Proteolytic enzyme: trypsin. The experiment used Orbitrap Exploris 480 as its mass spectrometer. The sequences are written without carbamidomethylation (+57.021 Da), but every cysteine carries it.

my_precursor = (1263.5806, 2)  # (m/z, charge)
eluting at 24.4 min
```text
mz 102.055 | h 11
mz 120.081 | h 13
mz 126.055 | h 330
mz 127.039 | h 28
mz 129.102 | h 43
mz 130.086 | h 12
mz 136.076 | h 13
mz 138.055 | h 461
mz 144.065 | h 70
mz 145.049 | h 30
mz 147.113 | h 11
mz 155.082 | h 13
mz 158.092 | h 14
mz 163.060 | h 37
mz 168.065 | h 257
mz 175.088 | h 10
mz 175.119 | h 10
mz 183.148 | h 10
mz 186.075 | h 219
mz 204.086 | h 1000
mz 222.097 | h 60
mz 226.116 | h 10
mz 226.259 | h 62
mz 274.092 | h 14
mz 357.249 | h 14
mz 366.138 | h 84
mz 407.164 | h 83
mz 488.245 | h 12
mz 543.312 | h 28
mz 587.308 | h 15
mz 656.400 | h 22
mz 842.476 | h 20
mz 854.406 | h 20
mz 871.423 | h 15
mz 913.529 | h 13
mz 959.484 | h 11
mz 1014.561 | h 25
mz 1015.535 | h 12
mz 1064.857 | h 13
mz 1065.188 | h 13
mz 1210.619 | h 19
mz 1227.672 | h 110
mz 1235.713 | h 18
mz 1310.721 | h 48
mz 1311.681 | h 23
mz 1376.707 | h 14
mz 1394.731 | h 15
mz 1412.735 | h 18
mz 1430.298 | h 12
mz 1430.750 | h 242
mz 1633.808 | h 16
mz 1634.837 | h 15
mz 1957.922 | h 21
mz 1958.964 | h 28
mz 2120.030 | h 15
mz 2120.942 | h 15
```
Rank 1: N[Glycan:HexNAc4Hex3]VTAWLGEPLK
Est. probability: 0.90
Other contenders: none found
Modified residues: an N-glycan of composition HexNAc4Hex3 on N1 | Share of listed intensity explained: 72% | Bonds covered: 6 of 10 | Neutral mass: 2525.147 Da | Stretches of unproven order: N1-V2, T3-A4, G7-E8, P9-L10
Labelled peaks:
204.086  HexNAc
138.055  HexNAc fragment
168.065  HexNAc-2H2O
1430.750  Y1
186.075  HexNAc-H2O
1227.672  Y0
366.138  HexHexNAc
144.065  HexNAc fragment
129.102  y1-H2O
543.312  y5
1014.561  y9
656.400  y6
1957.922  Y4
842.476  y7
854.406  b8-NH3
1633.808  Y2
871.423  b8
357.249  y3
130.086  y1-NH3
147.113  y1
102.055  E immonium